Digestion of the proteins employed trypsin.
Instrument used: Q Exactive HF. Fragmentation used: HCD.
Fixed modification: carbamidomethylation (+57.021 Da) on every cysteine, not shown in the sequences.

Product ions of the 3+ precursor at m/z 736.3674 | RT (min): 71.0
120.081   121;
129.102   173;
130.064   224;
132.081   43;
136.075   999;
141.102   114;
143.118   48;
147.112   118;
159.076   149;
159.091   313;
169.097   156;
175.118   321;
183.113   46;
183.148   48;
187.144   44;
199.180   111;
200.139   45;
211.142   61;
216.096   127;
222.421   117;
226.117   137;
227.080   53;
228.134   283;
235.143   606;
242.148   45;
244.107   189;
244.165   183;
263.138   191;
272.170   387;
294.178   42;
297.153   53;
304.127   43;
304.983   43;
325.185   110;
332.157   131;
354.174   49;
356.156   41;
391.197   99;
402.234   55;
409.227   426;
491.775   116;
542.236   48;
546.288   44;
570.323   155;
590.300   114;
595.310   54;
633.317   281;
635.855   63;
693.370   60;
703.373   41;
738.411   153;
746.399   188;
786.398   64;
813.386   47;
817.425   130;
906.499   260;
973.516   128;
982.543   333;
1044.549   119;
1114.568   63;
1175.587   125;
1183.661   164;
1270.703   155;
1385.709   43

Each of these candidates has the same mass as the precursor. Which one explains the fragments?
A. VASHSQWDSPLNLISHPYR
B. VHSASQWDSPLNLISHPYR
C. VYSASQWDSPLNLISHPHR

C, sequence VYSASQWDSPLNLISHPHR. In terms of matched b and y ions, the counts are 1 for A, 1 for B and 13 for C.

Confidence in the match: 99%
Annotation: 175.118 -> y1 | 409.227 -> y3 | 546.288 -> y4 | 633.317 -> y5 | 746.399 -> y6 | 973.516 -> y8 | 1183.661 -> y10 | 1270.703 -> y11 | 635.855 -> y11++ | 1385.709 -> y12 | 693.370 -> y12++ | 786.398 -> y13++ | 263.138 -> b2 | 332.157 -> b3-H2O | 235.143 -> a2 | 159.076 -> SA internal | 183.148 -> PL-CO internal | 200.139 -> LN-CO internal | 211.142 -> PL internal | 216.096 -> SQ internal | 228.134 -> LN internal | 325.185 -> PLN internal | 136.075 -> Y immonium | 159.091 -> W immonium